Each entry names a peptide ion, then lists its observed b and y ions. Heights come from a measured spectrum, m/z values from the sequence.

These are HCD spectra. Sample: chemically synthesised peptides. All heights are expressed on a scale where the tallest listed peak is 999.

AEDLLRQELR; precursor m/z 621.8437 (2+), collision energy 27
288.203  999 "y2+"
464.290  885 "y7++"
955.484  846 "b8+"
521.804  516 "y8++"
175.119  233 "y1+"
1068.568  176 "b9+"
316.114  94 "b3+"
545.304  88 "y4+"
429.198  57 "b4+"
201.087  54 "b2+"
826.442  47 "b7+"
698.383  44 "b6+"
542.282  34 "b5+"
534.788  29 "b9++"
417.246  19 "y3+"

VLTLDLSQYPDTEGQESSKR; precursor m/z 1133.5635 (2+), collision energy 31
1233.571  999 "y11+"
1396.634  360 "y12+"
1611.724  260 "y14+"
1021.491  216 "y9+"
542.318  161 "b5+"
314.207  138 "b3+"
791.401  128 "y7+"
213.160  106 "b2+"
920.443  97 "y8+"
1524.693  96 "y13+"
175.119  96 "y1+"
1027.487  83 "y18++"
1839.836  78 "y16+"
477.278  73 "y4+"
1033.556  67 "b9+"
655.403  53 "b6+"
1724.809  52 "y15+"
1136.518  49 "y10+"
870.493  38 "b8+"
976.963  38 "y17++"
617.289  36 "y11++"
606.321  32 "y5+"
390.246  28 "y3+"
427.292  27 "b4+"
862.908  25 "y15++"
698.821  24 "y12++"
806.366  22 "y14++"
1952.920  21 "y17+"

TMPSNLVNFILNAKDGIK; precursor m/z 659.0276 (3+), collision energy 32
871.994  999 "y16++"
858.504  570 "y8+"
1232.700  340 "y11+"
745.420  328 "y7+"
823.467  290 "y15++"
233.095  199 "b2+"
971.588  189 "y9+"
147.113  187 "y1+"
779.951  160 "y14++"
1331.768  153 "y12+"
666.388  138 "y12++"
317.218  131 "y3+"
1118.657  128 "y10+"
631.377  124 "y6+"
429.756  103 "y8++"
616.854  93 "y11++"
560.340  92 "y5+"
722.930  62 "y13++"
432.245  51 "y4+"
373.214  49 "y7++"
1444.852  34 "y13+"
559.832  34 "y10++"
486.298  31 "y9++"

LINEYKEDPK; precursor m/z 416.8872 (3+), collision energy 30
244.166  999 "y2+"
147.113  129 "y1+"
227.175  76 "b2+"
511.743  48 "y8++"
568.285  37 "y9++"
616.330  19 "y5+"
341.218  17 "b3+"
908.436  16 "y7+"
488.235  16 "y4+"
1022.479  9 "y8+"
359.193  7 "y3+"
454.722  4 "y7++"
470.261  3 "b4+"
390.200  2 "y6++"

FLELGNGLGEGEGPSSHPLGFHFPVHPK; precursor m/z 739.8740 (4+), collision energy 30
1057.016  999 "y20++"
963.984  783 "y18++"
870.952  748 "y16++"
261.160  679 "b2+"
390.202  482 "b3+"
842.441  460 "y15++"
244.166  447 "y2+"
638.353  346 "y11++"
577.346  327 "y5+"
705.013  288 "y20+++"
1275.700  279 "y11+"
580.970  143 "y16+++"
1028.505  129 "y19++"
750.399  128 "y13++"
724.414  126 "y6+"
642.992  101 "y18+++"
1048.508  100 "b21++"
706.883  98 "y12++"
793.915  97 "y14++"
147.113  68 "y1+"

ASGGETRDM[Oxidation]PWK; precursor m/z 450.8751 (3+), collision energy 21
596.774  999 "y10++"
640.290  570 "y11++"
159.076  129 "b2+"
568.264  77 "y9++"
475.232  39 "y7++"
577.280  18 "y4+"
539.753  16 "y8++"
430.245  12 "y3+"
147.113  7 "y1+"
509.717  4 "b10++"
216.098  4 "b3+"

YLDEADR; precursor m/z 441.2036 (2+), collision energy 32
605.253  999 "y5+"
718.337  300 "y6+"
490.226  292 "y4+"
175.119  200 "y1+"
361.183  139 "y3+"
277.155  50 "b2+"
290.146  22 "y2+"
392.182  17 "b3+"
359.672  4 "y6++"

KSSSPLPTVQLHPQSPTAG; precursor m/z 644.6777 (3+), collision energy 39
147.076  999 "y2+"
600.335  876 "b6+"
390.198  372 "b4+"
345.177  299 "y4+"
1275.706  287 "b12+"
1138.647  222 "b11+"
798.436  199 "b8+"
794.428  197 "b15++"
487.251  187 "b5+"
750.912  173 "b14++"
638.356  164 "b12++"
216.134  117 "b2+"
432.209  114 "y5+"
897.504  112 "b9+"
1025.563  110 "b10+"
303.166  95 "b3+"
657.320  71 "y7+"
244.129  60 "b5++"
771.917  57 "y15++"
248.124  55 "y3+"
902.465  55 "y18++"
454.235  40 "y9++"
697.388  37 "b7+"
686.883  29 "b13++"
349.198  26 "b7++"
569.827  26 "b11++"
399.721  24 "b8++"

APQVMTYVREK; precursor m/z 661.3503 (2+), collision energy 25
625.832  999 "y10++"
926.476  728 "y7+"
1025.545  416 "y8+"
795.436  399 "y6+"
396.224  337 "b4+"
577.305  282 "y9++"
1153.603  218 "y9+"
694.388  201 "y5+"
297.156  180 "b3+"
527.265  138 "b5+"
432.257  128 "y3+"
169.097  106 "b2+"
531.325  98 "y4+"
588.298  84 "b10++"
147.113  68 "y1+"
628.312  54 "b6+"
1175.588  45 "b10+"
791.376  41 "b7+"
1046.545  41 "b9+"
276.155  33 "y2+"
890.444  25 "b8+"
523.776  21 "b9++"

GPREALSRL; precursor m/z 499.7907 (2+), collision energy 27
434.243  999 "b8++"
132.102  397 "y1+"
688.399  310 "y6+"
624.346  295 "b6+"
559.356  292 "y5+"
422.754  180 "y7++"
711.378  158 "b7+"
488.319  150 "y4+"
440.225  123 "b4+"
311.183  122 "b3+"
511.262  84 "b5+"
375.235  62 "y3+"
155.081  60 "b2+"

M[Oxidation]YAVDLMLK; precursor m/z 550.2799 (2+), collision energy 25
789.454  999 "y7+"
718.417  583 "y6+"
311.106  381 "b2+"
382.143  375 "b3+"
619.348  358 "y5+"
952.517  188 "y8+"
504.321  143 "y4+"
147.113  112 "y1+"
260.197  105 "y2+"
391.237  65 "y3+"
481.212  59 "b4+"
596.238  38 "b5+"
840.363  35 "b7+"
709.323  27 "b6+"
395.231  9 "y7++"
476.762  6 "y8++"
359.712  3 "y6++"